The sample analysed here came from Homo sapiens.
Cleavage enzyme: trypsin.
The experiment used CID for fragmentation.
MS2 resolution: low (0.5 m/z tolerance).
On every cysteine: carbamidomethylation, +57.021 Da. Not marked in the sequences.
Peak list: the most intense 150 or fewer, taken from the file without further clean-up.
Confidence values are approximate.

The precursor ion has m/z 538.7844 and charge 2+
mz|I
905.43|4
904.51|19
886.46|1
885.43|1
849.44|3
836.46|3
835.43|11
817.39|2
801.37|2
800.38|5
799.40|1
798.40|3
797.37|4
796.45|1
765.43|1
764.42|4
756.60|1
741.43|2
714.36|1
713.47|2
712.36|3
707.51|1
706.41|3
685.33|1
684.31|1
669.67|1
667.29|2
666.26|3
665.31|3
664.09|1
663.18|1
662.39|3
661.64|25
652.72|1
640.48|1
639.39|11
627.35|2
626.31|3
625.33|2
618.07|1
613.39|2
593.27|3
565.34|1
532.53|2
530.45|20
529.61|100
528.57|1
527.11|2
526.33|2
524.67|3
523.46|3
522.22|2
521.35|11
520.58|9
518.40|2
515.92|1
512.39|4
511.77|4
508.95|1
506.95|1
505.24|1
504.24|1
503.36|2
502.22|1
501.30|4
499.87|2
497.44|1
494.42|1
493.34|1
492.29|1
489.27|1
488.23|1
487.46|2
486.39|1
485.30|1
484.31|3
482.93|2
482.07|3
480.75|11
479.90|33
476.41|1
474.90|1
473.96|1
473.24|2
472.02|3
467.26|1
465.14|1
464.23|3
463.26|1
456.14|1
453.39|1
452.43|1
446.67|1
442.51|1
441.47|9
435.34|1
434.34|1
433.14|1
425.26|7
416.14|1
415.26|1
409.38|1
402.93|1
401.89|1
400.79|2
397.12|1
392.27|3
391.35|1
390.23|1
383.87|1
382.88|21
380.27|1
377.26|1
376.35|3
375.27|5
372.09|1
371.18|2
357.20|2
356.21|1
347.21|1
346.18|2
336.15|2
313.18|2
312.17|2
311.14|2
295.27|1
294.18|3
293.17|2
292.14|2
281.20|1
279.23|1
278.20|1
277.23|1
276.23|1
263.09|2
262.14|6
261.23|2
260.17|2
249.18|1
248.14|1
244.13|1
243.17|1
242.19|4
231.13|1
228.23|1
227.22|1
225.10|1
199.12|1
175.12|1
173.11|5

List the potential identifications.
1. LQELEKYPG	99%

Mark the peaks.
173.11 y2 | 242.19 b2 | 371.18 b3 | 372.09 b3 iso1 | 464.23 y4 | 465.14 y4 iso1 | 484.31 b4 | 485.30 b4 iso1 | 529.61 prec-H2O^2 | 593.27 y5 | 613.39 b5 | 706.41 y6 | 707.51 y6 iso1 | 741.43 b6 | 817.39 y7-H2O | 835.43 y7 | 836.46 y7 iso1 | 904.51 b7 | 905.43 b7 iso1

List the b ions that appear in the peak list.
b2, b3, b4, b5, b6 and b7.

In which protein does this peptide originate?
Dehydrogenase/reductase SDR family member 6 (BDH2, Q9BUT1), residues 43 to 51.

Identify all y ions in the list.
y2, y4, y5, y6 and y7.